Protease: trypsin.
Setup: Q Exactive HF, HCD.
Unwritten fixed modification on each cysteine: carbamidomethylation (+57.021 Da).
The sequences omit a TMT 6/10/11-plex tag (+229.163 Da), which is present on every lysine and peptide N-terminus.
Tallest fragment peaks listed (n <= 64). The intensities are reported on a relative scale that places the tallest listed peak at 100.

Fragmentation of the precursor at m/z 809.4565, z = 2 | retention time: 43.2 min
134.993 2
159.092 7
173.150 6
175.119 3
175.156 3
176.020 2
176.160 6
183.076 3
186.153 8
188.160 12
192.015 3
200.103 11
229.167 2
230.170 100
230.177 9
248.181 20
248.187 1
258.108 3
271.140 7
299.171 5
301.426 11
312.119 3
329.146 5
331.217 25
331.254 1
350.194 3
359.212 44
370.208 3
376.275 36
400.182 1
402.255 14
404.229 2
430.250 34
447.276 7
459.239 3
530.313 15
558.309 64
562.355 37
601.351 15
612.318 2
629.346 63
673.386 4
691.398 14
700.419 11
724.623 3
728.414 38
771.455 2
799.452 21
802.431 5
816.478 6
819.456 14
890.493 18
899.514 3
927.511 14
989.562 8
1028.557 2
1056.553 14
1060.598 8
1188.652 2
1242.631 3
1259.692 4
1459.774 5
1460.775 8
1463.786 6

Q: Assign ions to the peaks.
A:
y1: 376.28
y2: 562.36
y3: 691.40
y4: 819.46
y5: 890.49
y6: 989.56
y7: 1060.60
y8: 1188.65
y9: 1259.69
b1: 359.21
b2: 430.25
b3: 558.31
b4: 629.35
b5: 728.41
b6: 799.45
b7: 927.51
b8: 1056.55
b9: 1242.63
y3-H2O: 673.39
y4-NH3: 802.43
b4-NH3: 612.32
a1: 331.22
a2: 402.26
a3: 530.31
a4: 601.35
a5: 700.42
a6: 771.46
a7: 899.51
a8: 1028.56
internal-AQ: 200.10
internal-QE: 258.11
internal-AQA: 271.14
internal-QAV: 299.17
internal-AQE: 329.15
internal-AQAV: 370.21
imm. W: 159.09
tag ion: 230.17

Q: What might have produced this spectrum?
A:
1) EAQAVAQEWK (secure, 99%)

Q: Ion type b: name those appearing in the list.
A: b1, b2, b3, b4, b5, b6, b7, b8 and b9.

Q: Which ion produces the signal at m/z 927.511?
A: m/z 927.511 corresponds to b7, i.e. the first 7 residues (EAQAVAQ), charge 1+.

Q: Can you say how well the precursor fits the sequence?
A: Error in ppm: +3.5 (calculated m/z 809.4537).